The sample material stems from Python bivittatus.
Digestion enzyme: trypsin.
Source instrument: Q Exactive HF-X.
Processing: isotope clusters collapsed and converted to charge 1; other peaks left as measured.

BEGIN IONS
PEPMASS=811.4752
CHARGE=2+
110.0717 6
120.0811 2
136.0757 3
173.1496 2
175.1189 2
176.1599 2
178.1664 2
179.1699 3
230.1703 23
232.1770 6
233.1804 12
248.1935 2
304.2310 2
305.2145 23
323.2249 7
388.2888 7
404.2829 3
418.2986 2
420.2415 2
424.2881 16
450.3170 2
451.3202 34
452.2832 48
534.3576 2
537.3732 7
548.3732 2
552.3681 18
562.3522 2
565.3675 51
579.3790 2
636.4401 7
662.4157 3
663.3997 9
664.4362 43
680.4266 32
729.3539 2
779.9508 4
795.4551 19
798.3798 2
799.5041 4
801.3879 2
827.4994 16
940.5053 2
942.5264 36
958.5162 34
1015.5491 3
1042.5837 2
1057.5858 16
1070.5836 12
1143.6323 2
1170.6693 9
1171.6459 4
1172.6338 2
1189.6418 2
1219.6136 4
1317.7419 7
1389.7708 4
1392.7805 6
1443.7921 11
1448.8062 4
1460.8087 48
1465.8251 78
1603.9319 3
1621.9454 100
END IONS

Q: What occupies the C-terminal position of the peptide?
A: Lysine, K.

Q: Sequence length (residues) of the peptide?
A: Number of residues: 8.

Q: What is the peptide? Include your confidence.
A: (tmtpro)-FLVYDQTK(tmtpro)
Estimated confidence: 99%

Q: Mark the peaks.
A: F immonium 120.08 | Y immonium 136.08 | tag ion 305.21 | a1 424.29 | y1 451.32 | b1 452.28 | y2-H2O 534.36 | a2 537.37 | y2 552.37 | b2 565.37 | a3 636.44 | y3-H2O 662.42 | y3-NH3 663.40 | b3 664.44 | y3 680.43 | y4 795.46 | a4 799.50 | b4 827.50 | y5-H2O 940.51 | b5 942.53 | y5 958.52 | a6 1042.58 | y6 1057.59 | b6 1070.58 | y7 1170.67 | parent 1621.95

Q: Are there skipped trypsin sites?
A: No, none.

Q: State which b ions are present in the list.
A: b1, b2, b3, b4, b5 and b6.

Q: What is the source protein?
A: Polymerase delta-interacting protein 2 (POLDIP2, A0A9F2WKL0), residues 170 to 177.

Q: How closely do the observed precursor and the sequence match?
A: Referenced to the computed m/z of 811.4759, the error is -0.9 ppm.